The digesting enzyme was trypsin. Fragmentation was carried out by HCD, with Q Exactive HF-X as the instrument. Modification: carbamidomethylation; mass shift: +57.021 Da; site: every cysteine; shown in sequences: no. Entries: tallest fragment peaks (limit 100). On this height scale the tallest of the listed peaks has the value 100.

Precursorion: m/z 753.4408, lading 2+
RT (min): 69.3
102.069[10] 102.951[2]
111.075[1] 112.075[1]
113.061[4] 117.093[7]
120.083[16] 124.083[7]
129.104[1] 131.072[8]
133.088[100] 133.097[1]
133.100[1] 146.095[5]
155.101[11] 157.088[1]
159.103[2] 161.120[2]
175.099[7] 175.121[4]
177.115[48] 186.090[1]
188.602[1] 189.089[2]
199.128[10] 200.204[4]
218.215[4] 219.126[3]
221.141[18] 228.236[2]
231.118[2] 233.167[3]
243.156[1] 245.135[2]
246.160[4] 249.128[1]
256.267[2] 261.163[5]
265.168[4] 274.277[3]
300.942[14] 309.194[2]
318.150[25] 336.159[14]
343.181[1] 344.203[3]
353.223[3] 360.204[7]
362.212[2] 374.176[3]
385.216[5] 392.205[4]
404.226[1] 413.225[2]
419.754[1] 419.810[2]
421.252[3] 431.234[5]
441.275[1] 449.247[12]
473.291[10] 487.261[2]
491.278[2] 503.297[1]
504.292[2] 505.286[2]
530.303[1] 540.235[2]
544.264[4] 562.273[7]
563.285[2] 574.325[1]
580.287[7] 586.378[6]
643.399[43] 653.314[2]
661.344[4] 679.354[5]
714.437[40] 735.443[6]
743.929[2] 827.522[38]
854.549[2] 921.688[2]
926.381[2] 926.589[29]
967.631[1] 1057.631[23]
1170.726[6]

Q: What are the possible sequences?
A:
- STFLMVLAGLLNAR, 0.99

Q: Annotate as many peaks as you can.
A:
- 643.40: y(6)
- 714.44: y(7)
- 827.52: y(8)
- 926.59: y(9)
- 318.15: b(3)-H2O
- 1057.63: y(10)
- 120.08: immonium F
- 336.16: b(3)
- 449.25: b(4)
- 473.29: y(4)
- 580.29: b(5)
- 562.27: b(5)-H2O
- 360.20: y(3)
- 1170.73: y(11)
- 586.38: y(5)
- 431.23: b(4)-H2O
- 679.35: b(6)
- 261.16: internal FL
- 661.34: b(6)-H2O
- 246.16: y(2)
- 392.21: internal FLM
- 175.12: y(1)
- 421.25: a(4)
- 344.20: internal LMV
- 233.17: internal FL-CO
- 362.21: internal TFL
- 491.28: internal FLMV
- 245.14: internal LM
- 189.09: b(2)
- 231.12: internal MV
- 249.13: internal TF
- 343.18: y(3)-NH3
- 186.09: internal NA

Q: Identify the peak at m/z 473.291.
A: Ion: y(4). m/z: 473.291. Corresponds to the last 4 residues (LNAR), charge 1+.

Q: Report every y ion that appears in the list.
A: y1, y2, y3, y4, y5, y6, y7, y8, y9, y10 and y11.

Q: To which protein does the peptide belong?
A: Cobalt ABC transporter ATP-binding protein (CNY62_07715, A0A1D2LWQ2, Brochothrix thermosphacta), residues 334 to 347; it is shared, with other genes numbering 1.

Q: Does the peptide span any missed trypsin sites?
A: None present.